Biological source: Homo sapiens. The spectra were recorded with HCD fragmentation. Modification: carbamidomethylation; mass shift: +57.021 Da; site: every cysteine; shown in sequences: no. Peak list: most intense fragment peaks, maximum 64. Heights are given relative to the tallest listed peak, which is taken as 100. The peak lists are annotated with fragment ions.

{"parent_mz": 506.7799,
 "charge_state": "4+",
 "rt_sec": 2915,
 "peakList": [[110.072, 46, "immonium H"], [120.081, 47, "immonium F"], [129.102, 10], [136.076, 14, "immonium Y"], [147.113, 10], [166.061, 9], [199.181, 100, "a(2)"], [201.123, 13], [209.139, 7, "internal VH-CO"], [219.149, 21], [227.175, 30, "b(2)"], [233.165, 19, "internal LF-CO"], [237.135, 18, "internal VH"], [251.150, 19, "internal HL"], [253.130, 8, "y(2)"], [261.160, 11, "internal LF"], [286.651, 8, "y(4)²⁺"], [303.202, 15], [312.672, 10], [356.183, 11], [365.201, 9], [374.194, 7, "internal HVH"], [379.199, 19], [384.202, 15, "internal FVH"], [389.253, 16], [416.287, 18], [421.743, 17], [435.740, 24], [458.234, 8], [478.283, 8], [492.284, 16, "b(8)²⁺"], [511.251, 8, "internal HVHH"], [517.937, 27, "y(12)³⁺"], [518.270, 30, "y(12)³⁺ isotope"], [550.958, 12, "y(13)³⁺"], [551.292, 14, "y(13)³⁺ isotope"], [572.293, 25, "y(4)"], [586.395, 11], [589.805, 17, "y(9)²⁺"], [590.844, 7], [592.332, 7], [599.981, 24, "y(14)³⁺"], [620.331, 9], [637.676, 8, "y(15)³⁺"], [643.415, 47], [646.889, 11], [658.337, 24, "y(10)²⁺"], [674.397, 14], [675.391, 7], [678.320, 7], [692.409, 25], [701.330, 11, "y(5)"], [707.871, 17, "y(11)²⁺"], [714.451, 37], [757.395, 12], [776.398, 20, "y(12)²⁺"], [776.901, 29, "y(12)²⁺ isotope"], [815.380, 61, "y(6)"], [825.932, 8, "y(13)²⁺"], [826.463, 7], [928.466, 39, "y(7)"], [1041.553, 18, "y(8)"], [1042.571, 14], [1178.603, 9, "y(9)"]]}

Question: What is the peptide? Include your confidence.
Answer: LLFVHVHHLINEYRPH (confidence 99%)

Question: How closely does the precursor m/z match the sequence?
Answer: 0.0 ppm, based on a calculated m/z of 506.7799.